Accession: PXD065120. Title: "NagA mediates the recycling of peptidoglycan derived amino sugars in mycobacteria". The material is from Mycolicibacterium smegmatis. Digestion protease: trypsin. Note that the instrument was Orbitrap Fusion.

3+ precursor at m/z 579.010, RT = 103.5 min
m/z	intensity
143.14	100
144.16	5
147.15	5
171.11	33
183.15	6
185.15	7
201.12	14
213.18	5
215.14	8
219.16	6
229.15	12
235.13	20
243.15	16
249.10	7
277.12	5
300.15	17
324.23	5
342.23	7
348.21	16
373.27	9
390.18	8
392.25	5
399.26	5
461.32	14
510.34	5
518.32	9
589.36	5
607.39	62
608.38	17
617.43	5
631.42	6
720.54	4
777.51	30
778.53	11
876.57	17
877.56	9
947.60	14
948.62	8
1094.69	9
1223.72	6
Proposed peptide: GIEVIEFAVGIPHLLK
Posterior probability: 99%
Mods: none
Calculated monoisotopic mass: 1734.0080 Da
Intensity explained: 37%
Bond coverage: 10 of 15
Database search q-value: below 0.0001
Fragment annotation: 171.11 [b2] | 300.15 [b3] | 373.27 [y3] | 510.34 [y4] | 607.39 [y5] | 777.51 [y7] | 876.57 [y8] | 947.60 [y9] | 1094.69 [y10] | 1223.72 [y11]